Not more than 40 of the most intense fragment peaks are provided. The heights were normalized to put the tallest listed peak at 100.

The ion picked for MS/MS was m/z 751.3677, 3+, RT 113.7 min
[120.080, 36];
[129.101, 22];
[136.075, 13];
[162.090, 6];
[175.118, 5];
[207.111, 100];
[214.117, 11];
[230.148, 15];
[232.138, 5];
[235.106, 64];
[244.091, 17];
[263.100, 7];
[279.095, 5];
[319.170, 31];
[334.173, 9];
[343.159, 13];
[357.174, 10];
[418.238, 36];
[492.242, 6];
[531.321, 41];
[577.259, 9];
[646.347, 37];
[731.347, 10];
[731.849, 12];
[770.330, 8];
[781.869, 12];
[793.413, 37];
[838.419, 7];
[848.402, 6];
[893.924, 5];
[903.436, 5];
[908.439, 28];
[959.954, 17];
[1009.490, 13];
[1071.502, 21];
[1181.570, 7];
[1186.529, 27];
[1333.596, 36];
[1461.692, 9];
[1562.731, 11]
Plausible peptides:
* SFVNEITKFDYDFDLVSGR (99%)
Modifications: none; Molecular formula: C103H150N24O33; Theoretical neutral mass: 2251.0797 Da; Precursor mass error: +0.7 ppm; Matched intensity: 94%; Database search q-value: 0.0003; Measured neutral mass: 2251.081 Da; Order not shown by the fragments: S1-F2, N4-E5
Ion assignments: 175.118 -> y1 +R, 232.138 -> y2 +G, 319.170 -> y3 +S, 418.238 -> y4 +V, 531.321 -> y5 +L, 646.347 -> y6 +D, 793.413 -> y7 +F, 908.439 -> y8 +D, 1071.502 -> y9 +Y, 1186.529 -> y10 +D, 1333.596 -> y11 +F, 1461.692 -> y12 +K, 731.347 -> y12²⁺, 1562.731 -> y13 +T, 781.869 -> y13²⁺, 838.419 -> y14²⁺ +I, 959.954 -> y16²⁺ +NE, 1009.490 -> y17²⁺ +V, 235.106 -> b2 +SF, 334.173 -> b3 +V, 577.259 -> b5 +NE, 1181.570 -> b10, 893.924 -> y15-H2O²⁺, 207.111 -> a2, 214.117 -> VN internal, 230.148 -> TK internal, 244.091 -> NE internal, 263.100 -> FD internal, 279.095 -> DY internal, 343.159 -> VNE internal, 357.174 -> NEI internal, 492.242 -> TKFD internal, 120.080 -> Imm-F, 136.075 -> Imm-Y, 731.849 -> y12²⁺+i

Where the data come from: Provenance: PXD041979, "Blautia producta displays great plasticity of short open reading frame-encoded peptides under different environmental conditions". Organism(s): Blautia producta ATCC 27340 = DSM 2950. Recorded for this sample: strain: DSM 2950; genome: CP039126; material: cells; time: exponential phase; medium: YCFA; extract: low-molecular-weight fraction, basic depletion (ACN/TEAB). Cleaved with trypsin. Tandem mass spectra were obtained by HCD.